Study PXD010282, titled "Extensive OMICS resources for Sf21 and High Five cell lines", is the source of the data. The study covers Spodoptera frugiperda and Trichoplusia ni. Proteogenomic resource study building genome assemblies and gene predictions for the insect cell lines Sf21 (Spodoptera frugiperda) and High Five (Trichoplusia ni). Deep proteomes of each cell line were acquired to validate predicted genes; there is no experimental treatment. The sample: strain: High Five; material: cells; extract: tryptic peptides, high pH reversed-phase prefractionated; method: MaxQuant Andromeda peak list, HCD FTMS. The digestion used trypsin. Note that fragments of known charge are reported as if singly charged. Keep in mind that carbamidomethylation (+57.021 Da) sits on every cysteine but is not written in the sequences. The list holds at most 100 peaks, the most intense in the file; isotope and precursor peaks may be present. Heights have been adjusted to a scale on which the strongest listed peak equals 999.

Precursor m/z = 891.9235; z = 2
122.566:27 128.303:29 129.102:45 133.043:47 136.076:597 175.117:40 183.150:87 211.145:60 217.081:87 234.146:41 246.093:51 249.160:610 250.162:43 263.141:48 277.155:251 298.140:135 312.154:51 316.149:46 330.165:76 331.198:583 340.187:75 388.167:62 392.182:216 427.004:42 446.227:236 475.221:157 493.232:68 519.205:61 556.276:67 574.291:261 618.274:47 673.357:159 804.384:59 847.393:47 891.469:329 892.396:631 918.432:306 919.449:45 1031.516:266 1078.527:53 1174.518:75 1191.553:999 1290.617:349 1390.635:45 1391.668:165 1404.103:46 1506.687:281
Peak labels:
234.15  y2
331.20  y3
446.23  y4
574.29  y5
673.36  y6
804.38  y7
918.43  y8
1031.52  y9
1191.55  y10
1290.62  y11
1391.67  y12
1506.69  y13
277.16  b2
392.18  b3
493.23  b4
129.10  y1-H2O
556.28  y5-H2O
1174.52  y10-NH3
475.22  b4-H2O
847.39  b7-H2O
249.16  a2
217.08  int DT
246.09  int NM
298.14  int DTV-H2O
312.15  int LDT-H2O
316.15  int DTV
330.17  int LDT
388.17  int CLN
519.21  int CLNM
133.04  C(cam) immonium
136.08  Y immonium
250.16  a2 13C
Best match: YLDTVCLNMVQDPSK
Assignment confidence: almost certain, 99%
Other possibilities: n/a
PTMs: only the fixed ones; Theoretical neutral mass: 1781.8328 Da; Precursor mass error: -0.2 ppm; Share of listed intensity explained: 80%; Protein's organism: Trichoplusia ni